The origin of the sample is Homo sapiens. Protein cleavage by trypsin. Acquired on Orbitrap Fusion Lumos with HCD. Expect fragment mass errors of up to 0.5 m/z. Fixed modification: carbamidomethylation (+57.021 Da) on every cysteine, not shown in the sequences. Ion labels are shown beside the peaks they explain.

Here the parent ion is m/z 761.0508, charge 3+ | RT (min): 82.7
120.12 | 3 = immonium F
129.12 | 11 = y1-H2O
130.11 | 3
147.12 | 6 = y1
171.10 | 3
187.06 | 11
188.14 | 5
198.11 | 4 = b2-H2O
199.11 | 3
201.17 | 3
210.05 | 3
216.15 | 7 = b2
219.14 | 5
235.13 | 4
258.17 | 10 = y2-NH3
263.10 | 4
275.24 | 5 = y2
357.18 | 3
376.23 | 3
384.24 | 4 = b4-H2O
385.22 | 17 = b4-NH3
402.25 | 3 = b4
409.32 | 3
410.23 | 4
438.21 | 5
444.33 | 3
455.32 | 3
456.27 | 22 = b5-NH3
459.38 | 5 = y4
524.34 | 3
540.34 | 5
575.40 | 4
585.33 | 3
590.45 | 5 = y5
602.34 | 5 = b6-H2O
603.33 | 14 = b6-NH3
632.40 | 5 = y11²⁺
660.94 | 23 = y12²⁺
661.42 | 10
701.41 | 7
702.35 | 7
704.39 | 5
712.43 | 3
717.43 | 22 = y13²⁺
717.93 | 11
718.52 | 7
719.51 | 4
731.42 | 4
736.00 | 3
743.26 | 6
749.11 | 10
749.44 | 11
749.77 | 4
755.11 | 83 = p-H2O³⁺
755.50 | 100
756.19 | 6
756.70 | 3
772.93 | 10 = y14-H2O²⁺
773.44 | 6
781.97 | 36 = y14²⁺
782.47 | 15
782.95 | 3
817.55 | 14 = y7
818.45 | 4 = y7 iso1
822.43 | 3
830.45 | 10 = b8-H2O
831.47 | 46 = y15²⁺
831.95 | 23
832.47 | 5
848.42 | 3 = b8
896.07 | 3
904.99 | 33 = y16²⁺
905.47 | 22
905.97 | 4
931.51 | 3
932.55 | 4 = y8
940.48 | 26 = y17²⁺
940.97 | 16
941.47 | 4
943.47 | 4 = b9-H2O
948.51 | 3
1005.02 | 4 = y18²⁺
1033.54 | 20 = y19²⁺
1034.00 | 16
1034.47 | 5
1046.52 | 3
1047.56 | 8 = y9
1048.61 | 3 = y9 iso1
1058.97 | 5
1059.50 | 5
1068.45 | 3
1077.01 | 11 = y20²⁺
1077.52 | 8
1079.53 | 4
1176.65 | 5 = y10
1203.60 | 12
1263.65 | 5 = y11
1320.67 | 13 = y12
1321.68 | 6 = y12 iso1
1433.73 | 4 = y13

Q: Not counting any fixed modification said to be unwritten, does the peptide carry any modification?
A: The answer is no.

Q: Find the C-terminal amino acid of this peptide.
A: Lysine (K).

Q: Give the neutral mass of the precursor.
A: That works out to 2280.131 Da: (m/z − 1.00728) × 3.

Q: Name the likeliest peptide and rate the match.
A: QSGEAFVELGSEDDVKMALKK (very strong, 99%)

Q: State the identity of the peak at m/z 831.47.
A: The peak at m/z 831.47 comes from y15²⁺, that is, the last 15 residues (VELGSEDDVKMALKK), charge 2+.

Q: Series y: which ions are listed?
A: y1, y2, y4, y5, y7, y8, y9, y10, y11, y12, y13, y14, y15, y16, y17, y18, y19 and y20.

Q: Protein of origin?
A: Heterogeneous nuclear ribonucleoprotein F (HNRNPF, P52597), residues 53 to 73.